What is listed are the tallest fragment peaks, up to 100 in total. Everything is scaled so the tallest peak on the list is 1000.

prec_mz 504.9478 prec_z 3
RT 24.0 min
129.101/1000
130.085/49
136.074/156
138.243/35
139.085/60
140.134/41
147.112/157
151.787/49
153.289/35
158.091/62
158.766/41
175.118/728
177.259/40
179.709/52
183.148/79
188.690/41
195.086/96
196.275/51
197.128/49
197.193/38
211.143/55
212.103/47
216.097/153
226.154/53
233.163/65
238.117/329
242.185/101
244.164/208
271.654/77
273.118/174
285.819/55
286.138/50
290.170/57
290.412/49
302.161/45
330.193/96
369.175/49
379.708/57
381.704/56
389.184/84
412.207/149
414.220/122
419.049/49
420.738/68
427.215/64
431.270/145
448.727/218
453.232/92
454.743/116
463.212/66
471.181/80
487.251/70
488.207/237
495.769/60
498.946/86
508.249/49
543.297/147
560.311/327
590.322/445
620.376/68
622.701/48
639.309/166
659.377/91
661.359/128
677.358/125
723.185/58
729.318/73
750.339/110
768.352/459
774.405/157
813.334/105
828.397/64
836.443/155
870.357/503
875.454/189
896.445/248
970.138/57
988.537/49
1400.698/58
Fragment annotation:
- y1-NH3, 158.091
- y1, 175.118
- y4-H2O++, 271.654
- y5++, 330.193
- int PLTD, 427.215
- y3, 431.270
- prec-H2O+++, 498.946
- y9++, 543.297
- y4, 560.311
- b6-H2O, 620.376
- y5, 659.377
- y6, 774.405
- b8-H2O, 836.443
- y7, 875.454
- y8, 988.537
Rank 1: EGLKPLTDVEQKR
Conf.: 0.99
Runners-up: nothing close
Elemental formula: C65H113N19O22; Error: -6.1 ppm; Protein: Secretion protein HlyD family protein (Fjoh_3960, A5FCU9); Position in protein: 197-209

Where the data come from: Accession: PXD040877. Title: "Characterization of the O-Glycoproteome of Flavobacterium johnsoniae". Sampled organism(s): Flavobacterium johnsoniae UW101. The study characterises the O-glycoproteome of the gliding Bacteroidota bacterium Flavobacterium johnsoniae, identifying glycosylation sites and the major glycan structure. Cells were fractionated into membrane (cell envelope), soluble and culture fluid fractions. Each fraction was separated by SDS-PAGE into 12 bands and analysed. Proteins were proteolysed with trypsin. Instrument | Orbitrap Fusion Lumos.